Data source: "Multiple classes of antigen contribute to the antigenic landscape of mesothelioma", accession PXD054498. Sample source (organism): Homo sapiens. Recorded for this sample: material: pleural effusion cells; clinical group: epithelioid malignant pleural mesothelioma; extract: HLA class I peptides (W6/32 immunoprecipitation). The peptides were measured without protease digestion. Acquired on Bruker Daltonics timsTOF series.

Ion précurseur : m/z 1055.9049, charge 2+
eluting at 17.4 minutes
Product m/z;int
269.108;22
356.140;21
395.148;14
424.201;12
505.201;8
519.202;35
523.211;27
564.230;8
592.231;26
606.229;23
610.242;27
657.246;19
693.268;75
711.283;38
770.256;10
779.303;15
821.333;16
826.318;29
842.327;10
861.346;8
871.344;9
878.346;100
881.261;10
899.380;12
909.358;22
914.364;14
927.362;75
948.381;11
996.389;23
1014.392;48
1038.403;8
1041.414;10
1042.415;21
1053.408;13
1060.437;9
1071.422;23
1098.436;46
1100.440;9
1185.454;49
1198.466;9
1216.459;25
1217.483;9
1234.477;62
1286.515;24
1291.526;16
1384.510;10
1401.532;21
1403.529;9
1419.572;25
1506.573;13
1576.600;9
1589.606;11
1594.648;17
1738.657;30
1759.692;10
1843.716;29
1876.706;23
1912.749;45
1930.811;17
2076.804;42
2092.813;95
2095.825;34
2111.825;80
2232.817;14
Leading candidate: SGYSQSTDTSGYGQSSYSSY-(amid)
Probability: 90%
Elemental formula: C88H123N23O38
Precursor error: -21.2 ppm
Taxon: Homo sapiens
Measured neutral mass: 2109.795 Da
Stretches of unproven order: S1-S4, S16-S18, S19-Y20
Peak labels:
395.15: b4
523.21: b5
610.24: b6
711.28: b7
826.32: b8
927.36: b9
1014.39: b10
1071.42: b11
1234.48: b12
1291.53: b13
1419.57: b14
1506.57: b15
1843.72: b18
505.20: b5-H2O
592.23: b6-H2O
693.27: b7-H2O
909.36: b9-H2O
996.39: b10-H2O
1053.41: b11-H2O
1216.46: b12-H2O
1217.48: b12-NH3
1401.53: b14-H2O
1576.60: b16-NH3
1738.66: b17-H2O
1912.75: b19-H2O
899.38: a9